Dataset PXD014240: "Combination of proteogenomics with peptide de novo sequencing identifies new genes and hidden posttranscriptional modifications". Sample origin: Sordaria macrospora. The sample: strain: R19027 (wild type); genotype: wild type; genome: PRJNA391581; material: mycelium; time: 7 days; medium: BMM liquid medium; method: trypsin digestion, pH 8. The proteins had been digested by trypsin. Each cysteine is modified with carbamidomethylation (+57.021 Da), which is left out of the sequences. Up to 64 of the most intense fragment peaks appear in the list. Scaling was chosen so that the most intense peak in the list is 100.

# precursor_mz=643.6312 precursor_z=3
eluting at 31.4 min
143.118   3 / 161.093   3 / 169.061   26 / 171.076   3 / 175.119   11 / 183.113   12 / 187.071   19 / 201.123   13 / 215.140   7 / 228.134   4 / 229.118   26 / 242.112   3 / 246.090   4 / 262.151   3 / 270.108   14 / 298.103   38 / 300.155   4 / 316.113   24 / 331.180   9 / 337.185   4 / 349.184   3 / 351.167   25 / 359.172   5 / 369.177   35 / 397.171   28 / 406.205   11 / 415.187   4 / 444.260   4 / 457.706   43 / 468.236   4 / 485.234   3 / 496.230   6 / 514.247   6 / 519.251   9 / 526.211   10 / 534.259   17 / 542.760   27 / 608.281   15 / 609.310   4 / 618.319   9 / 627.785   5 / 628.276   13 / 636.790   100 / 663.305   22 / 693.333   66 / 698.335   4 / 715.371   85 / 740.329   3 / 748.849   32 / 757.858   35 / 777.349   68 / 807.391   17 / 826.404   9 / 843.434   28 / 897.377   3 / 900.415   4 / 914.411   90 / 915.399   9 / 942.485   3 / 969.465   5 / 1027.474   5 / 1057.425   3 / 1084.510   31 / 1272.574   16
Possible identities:
- EGEVEIGMGIHNEQGSSR 99%
Mods: none; Formula: C77H125N25O31S; Bonds covered: 17 of 17; Protein match: Dihydroxyacetone kinase (SMACR_02626, A0A8S9A4M4); Species: Sordaria macrospora
Peaks accounted for: y1 175.119, y2 262.151, y3 349.184, y4 406.205, y5 534.259, y6 663.305, y7 777.349, y8 914.411, y8(2+) 457.706, y9 1027.474, y9(2+) 514.247, y10 1084.510, y10(2+) 542.760, y11(2+) 608.281, y12 1272.574, y12(2+) 636.790, y13(2+) 693.333, y14(2+) 757.858, y15(2+) 807.391, y17(2+) 900.415, b2 187.071, b3 316.113, b4 415.187, y8-NH3 897.377, y12-H2O(2+) 627.785, y12-NH3(2+) 628.276, y14-H2O(2+) 748.849, b2-H2O 169.061, b3-H2O 298.103, b4-H2O 397.171, b5-H2O 526.211, EV-CO internal 201.123, EV internal 229.118, GMG internal 246.090, EIG internal 300.155, IGMG internal 359.172
Further peaks fit a co-eluting peptide: TSAANSPSVATVQPVSQER, 3+, precursor 643.66. Ions: y4 519.251, y5 618.319, y6 715.371, y7 843.434